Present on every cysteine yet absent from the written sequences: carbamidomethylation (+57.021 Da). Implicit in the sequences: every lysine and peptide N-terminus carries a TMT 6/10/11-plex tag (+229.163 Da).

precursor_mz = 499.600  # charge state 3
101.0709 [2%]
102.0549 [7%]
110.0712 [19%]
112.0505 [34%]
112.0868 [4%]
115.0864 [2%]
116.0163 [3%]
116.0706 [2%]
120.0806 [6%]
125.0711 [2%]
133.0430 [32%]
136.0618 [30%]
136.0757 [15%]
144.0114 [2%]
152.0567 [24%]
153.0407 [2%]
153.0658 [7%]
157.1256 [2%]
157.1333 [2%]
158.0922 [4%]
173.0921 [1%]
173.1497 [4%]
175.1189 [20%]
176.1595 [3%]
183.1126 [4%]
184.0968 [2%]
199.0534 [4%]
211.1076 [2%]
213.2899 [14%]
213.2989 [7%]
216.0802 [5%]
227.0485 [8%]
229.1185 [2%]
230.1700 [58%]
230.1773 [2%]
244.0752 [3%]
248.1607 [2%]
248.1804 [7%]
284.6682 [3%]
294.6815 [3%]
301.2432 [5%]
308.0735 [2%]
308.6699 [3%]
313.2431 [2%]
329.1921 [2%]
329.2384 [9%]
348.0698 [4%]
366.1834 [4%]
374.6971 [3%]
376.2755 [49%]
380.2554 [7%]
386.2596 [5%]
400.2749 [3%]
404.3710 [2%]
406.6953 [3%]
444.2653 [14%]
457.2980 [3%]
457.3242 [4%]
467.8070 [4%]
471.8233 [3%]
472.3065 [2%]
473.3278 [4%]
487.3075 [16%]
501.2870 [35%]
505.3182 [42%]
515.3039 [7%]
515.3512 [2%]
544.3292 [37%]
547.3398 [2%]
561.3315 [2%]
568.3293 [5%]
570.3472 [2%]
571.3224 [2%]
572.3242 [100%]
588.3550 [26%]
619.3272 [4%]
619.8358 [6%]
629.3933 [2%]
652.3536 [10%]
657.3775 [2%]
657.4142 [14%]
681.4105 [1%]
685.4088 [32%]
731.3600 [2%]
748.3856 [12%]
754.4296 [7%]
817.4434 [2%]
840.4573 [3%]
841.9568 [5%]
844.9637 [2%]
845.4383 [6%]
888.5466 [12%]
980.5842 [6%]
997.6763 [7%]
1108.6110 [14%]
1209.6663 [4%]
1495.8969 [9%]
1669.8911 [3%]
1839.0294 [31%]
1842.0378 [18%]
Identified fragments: y(1) +K (376.2755), y(2) +E (505.3182), y(3) +M(ox) (652.3536), y(4)(2+) +C (406.6953), b(1) +V (329.2384), b(2) +D (444.2653), b(3) +G (501.2870), b(4) +A (572.3242), b(5) +L (685.4088), b(6) +C (845.4383), y(2)-H2O (487.3075), y(3)-CH4SO (588.3550), y(4)-CH4SO (748.3856), y(4)-CH4SO(2+) (374.6971), a(1) (301.2432), a(4) (544.3292), a(5) (657.4142), a(6) (817.4434), imm. E (102.0549), imm. C(cam) (133.0430), cleaved tag (230.1700)
Possible sequences:
* VDGALCM(ox)EK: 0.99
Modified residues: oxidation on M7
Chemical formula: C57[13C]8H111N13[15N]2O20S2
Intensity explained: 52%
Neutral mass: 1495.778 Da
Residues the ladder does not order: none

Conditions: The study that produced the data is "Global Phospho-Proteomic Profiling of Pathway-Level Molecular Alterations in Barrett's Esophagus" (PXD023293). The sample was prepared from Homo sapiens. Enzyme used for proteolysis: trypsin. The peptides were measured on Q Exactive HF-X. Processing: isotope clusters collapsed and converted to charge 1; other peaks left as measured.